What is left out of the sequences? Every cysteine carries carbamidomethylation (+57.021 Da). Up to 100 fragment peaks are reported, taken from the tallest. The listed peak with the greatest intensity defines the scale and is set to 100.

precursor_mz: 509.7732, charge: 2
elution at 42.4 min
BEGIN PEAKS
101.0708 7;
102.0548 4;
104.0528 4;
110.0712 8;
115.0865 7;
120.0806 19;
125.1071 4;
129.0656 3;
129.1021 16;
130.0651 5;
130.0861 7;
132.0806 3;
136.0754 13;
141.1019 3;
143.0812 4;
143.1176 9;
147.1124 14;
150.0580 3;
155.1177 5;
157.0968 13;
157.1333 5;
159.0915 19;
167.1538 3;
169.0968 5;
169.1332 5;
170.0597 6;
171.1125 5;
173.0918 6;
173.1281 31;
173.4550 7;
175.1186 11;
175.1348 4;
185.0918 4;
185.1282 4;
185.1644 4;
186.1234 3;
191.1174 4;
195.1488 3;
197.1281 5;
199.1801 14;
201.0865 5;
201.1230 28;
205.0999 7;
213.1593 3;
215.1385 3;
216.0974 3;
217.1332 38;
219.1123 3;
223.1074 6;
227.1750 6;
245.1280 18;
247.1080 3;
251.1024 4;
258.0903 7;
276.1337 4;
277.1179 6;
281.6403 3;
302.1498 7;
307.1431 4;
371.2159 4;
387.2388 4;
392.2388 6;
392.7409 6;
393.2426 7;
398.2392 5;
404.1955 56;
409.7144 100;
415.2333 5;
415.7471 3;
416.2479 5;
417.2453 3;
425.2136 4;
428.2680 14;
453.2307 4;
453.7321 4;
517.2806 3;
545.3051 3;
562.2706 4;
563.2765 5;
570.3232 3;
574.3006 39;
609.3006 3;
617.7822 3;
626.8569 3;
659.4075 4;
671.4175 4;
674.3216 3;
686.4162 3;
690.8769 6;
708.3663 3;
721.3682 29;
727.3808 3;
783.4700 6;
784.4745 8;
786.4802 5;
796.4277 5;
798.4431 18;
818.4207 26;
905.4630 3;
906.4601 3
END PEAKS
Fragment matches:
y1 +K	147.1124
y2 +C	307.1431
y3 +P	404.1955
y4 +L	517.2806
y5 +G	574.3006
y6 +F	721.3682
y7 +P	818.4207
y7(2+)	409.7144
y8(2+) +S	453.2307
b2 +LS	201.1230
y1-18	129.1021
y1-17	130.0861
a2	173.1281
internal-GL-28	143.1176
internal-SP-28	157.0968
internal-GL	171.1125
internal-SP	185.0918
internal-PF-28	217.1332
internal-PF	245.1280
internal-PC	258.0903
internal-PFG	302.1498
internal-PFGL	415.2333
Imm-F	120.0806
y8(2+) M+1	453.7321
ID: LSPFGLPCK
Certainty: confident, 99%
Mods: only the fixed ones; Monoisotopic mass: 1017.5317 Da; Explained intensity: 55%; Backbone bonds with an ion: 8 of 8; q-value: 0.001; From protein: Quinoprotein glucose dehydrogenase (gcd, P15877); Position in protein: 657-665; Protein's organism: Escherichia coli; Observed mass: 1017.532 Da; Termini: one end was not made by the enzyme; Order not shown by the fragments: none

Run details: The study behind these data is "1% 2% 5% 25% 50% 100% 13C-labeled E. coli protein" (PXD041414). This sample is of Escherichia coli origin. Conditions of this sample: material: cells; medium: M9 minimal medium with glucose; extract: TCA-acetone protein extract, FASP tryptic digest; treatment: 13C-glucose labelling; dose: 5% 13C atom abundance. Protease for the digest: trypsin. Run on Orbitrap Fusion, fragmented with HCD.